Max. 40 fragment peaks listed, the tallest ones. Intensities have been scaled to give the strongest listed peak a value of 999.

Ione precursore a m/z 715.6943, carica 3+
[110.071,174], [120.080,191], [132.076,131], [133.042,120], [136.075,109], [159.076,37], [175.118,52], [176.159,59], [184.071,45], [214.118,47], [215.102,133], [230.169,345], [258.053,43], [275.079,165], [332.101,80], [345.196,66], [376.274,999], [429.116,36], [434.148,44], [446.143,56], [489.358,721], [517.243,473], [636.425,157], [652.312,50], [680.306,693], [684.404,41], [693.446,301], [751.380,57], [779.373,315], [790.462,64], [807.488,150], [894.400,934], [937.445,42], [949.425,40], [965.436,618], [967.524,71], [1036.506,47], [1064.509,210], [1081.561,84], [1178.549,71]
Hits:
  [TMT6plex]-DGDYVDAVNC[Carbamidomethyl]NGFIK[TMT6plex]: 99%
Formula: C88[13C]8H147N21[15N]2O30S
Calculated monoisotopic mass: 2144.0614 Da
Explained intensity: 91%
Bonds covered: 13 of 14
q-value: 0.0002
Protein match: Chitin-binding type-2 domain-containing protein (NEMVEDRAFT_v1g180912, A7RQV4)
Protein positions: 459-473
Taxon: Nematostella vectensis
Observed mass: 2144.061 Da
Order not shown by the fragments: G2-D3
Assigned peaks:
imm. F: 120.080
imm. C(cam): 133.042
imm. Y: 136.075
internal-VN: 214.118
internal-VD: 215.102
tag ion: 230.169
internal-NC[Carbamidomethyl]: 275.079
internal-C[Carbamidomethyl]NG: 332.101
b1: 345.196
y1: 376.274
internal-NC[Carbamidomethyl]NG: 446.143
y2: 489.358
b3: 517.243
y3: 636.425
a4: 652.312
b4: 680.306
y4: 693.446
a5: 751.380
b5: 779.373
y5-NH3: 790.462
y5: 807.488
b6: 894.400
a7: 937.445
b7: 965.436
y6: 967.524
a8: 1036.506
b8: 1064.509
y7: 1081.561
b9: 1178.549

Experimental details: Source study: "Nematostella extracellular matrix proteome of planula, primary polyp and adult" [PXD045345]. The sample comes from Nematostella vectensis. Recorded for this sample: material: decellularized mesoglea (extracellular matrix). Proteolytic enzyme: trypsin. Instrument | Q Exactive.